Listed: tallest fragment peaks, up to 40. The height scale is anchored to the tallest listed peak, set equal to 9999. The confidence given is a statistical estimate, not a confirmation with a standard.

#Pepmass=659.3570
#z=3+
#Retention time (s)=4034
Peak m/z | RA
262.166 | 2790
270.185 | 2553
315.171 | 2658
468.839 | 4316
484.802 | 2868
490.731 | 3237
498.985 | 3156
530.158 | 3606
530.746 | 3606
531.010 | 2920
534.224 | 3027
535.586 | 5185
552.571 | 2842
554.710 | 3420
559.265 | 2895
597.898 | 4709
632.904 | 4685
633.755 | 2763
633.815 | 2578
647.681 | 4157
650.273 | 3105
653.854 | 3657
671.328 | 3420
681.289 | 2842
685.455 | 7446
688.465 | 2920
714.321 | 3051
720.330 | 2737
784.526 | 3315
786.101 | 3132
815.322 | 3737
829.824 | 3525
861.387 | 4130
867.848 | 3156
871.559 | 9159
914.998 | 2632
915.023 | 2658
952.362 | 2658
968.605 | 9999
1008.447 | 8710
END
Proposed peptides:
* FYGLHQDFPSVVLVGLGK [0.90]
Modifications: none
Molecular formula: C95H142N22O24
Calculated monoisotopic mass: 1975.0567 Da
Precursor error: -3.8 ppm
Intensity explained: 31%
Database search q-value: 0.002
Measured neutral mass: 1975.049 Da
Order taken from the database: Y2-D7, V12-K18
Marked peaks:
968.605 y(10)
871.559 y(9)
1008.447 b(8)
685.455 y(7)
861.387 b(7)
784.526 y(8)
484.802 y(10)++
914.998 y(17)++

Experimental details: Washed sperm were sonicated in lysis buffer, and protein was quantified by BCA and digested with trypsin. Peptides were separated on a 25 cm C18 column with a nanoElute UHPLC and analysed label-free on a timsTOF Pro in PASEF mode. Sample details: organism: Macaca fascicularis; material: sperm. The peptides come from proteins digested with trypsin. Source instrument: timsTOF Pro.